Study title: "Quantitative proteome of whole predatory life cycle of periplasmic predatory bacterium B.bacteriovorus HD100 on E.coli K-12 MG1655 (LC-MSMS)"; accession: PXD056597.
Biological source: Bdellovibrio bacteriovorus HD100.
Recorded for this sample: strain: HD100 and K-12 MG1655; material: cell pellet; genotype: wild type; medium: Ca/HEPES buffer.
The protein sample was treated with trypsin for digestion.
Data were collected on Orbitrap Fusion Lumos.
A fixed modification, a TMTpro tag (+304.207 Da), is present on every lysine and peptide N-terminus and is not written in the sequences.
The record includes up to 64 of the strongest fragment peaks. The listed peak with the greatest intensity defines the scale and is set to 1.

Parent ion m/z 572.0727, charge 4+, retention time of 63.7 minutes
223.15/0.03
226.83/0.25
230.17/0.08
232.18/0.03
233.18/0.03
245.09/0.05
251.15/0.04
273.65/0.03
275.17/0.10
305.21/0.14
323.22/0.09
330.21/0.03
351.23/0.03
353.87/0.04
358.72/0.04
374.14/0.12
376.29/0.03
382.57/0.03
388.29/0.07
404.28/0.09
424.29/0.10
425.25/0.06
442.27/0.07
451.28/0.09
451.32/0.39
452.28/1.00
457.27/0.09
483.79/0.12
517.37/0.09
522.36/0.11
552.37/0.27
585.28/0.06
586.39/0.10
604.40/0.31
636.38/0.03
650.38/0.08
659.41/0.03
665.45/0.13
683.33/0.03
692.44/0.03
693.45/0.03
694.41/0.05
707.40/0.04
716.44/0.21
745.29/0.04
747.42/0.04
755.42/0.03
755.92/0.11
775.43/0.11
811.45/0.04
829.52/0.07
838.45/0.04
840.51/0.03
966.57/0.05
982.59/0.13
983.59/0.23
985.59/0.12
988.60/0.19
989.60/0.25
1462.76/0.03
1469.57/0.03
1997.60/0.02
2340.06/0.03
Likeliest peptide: FPPEPNGYLHLGHAK [weak, 50%]; alternatively FPPEPNGYLHIGHAK [weak, 50%]
Leucine and isoleucine cannot be told apart here.
Measured neutral mass: 2284.262 Da
Assigned peaks under the best match: 305.21 [whole tag] | 330.21 [y3++] | 358.72 [y4++] | 424.29 [a1] | 451.32 [y1] | 452.28 [b1] | 483.79 [y6++] | 522.36 [y2] | 650.38 [y9++] | 659.41 [y3] | 707.40 [y10++] | 716.44 [y4] | 747.42 [y11-NH3++] | 755.92 [y11++] | 775.43 [b4] | 811.45 [y12-H2O++] | 829.52 [y5] | 966.57 [y6]